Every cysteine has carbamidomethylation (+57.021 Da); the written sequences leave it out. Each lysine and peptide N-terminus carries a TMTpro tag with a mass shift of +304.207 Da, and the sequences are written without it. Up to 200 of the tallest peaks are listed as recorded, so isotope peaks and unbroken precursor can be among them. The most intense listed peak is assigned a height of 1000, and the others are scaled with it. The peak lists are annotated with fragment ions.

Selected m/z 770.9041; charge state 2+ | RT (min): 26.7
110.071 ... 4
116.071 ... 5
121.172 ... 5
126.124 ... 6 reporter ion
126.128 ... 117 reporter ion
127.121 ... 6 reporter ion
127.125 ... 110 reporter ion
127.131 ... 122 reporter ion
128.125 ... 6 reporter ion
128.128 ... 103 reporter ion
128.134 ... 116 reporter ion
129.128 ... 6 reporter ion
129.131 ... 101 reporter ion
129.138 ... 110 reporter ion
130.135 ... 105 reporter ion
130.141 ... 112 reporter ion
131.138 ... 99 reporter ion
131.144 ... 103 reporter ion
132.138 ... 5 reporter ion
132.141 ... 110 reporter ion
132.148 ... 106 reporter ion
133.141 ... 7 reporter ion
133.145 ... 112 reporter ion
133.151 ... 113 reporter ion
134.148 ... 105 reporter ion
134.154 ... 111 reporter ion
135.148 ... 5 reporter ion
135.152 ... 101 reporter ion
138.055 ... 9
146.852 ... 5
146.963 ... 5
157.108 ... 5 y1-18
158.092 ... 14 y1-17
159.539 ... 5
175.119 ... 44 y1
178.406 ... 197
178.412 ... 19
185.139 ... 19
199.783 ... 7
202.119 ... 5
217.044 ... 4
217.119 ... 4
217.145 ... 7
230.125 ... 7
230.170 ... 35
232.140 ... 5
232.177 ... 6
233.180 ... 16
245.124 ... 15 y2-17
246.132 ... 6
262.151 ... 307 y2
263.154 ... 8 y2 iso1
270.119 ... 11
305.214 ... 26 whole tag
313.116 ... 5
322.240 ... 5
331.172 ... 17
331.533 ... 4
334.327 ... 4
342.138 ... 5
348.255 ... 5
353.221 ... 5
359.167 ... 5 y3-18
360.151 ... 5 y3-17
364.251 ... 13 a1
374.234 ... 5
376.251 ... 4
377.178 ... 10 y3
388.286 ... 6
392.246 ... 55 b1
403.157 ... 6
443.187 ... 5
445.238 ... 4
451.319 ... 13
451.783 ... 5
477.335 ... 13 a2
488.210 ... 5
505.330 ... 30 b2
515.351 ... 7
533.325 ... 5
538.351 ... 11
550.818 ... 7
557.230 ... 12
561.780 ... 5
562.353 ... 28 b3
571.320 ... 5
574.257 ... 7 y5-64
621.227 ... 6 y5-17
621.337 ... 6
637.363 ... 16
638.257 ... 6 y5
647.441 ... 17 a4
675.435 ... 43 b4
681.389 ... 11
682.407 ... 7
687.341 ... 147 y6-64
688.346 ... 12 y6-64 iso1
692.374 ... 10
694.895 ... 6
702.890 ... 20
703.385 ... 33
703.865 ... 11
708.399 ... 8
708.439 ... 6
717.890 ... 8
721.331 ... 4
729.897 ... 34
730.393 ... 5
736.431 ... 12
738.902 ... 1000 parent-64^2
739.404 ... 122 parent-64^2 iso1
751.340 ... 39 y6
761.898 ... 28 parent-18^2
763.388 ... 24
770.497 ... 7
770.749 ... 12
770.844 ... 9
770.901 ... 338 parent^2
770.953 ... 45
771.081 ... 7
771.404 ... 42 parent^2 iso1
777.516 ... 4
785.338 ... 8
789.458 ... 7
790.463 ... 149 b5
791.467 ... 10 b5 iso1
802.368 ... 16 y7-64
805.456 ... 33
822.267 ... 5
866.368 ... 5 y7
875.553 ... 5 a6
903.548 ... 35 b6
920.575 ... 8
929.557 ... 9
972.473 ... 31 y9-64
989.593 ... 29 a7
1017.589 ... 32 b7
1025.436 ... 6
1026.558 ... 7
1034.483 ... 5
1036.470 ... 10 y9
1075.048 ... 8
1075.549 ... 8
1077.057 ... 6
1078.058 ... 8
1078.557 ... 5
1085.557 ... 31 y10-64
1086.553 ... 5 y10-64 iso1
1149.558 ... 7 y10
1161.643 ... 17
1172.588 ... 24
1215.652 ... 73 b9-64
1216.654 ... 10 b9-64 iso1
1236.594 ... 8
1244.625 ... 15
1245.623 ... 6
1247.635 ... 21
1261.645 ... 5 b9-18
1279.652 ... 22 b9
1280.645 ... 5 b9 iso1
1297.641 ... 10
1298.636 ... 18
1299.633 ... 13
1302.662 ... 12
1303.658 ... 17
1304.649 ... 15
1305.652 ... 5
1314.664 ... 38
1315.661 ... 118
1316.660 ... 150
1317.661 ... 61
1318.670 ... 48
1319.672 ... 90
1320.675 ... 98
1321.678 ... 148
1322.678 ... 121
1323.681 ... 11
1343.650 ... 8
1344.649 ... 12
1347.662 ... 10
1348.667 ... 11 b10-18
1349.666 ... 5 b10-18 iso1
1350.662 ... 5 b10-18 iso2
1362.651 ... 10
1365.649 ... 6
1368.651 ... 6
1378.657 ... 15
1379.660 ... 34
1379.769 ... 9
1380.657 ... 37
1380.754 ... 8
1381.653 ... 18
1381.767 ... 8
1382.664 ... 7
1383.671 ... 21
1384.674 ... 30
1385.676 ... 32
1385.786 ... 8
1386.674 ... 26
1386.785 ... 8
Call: SLGLDINM[+15.9949]DSR - 99%
Modified residues: oxidation on M8; Chemical formula: C57[13C]7H110N16[15N]2O23S; Calculated mass: 1539.7887 Da; Error: +3.2 ppm; Backbone bonds with an ion: 10 of 10; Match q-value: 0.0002; Measured neutral mass: 1539.794 Da; Order not fixed by the main ion series: none

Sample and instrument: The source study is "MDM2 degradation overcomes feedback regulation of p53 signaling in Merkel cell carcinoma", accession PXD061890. The sample was taken from Homo sapiens. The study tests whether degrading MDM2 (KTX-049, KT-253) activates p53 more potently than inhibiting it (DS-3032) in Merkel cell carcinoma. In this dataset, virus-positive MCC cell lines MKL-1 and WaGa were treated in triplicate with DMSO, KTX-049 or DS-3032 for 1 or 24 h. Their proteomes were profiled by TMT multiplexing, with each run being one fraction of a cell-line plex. Proteins were proteolysed with trypsin. Peptides were fragmented with HCD and the spectra were recorded on Orbitrap Fusion Lumos.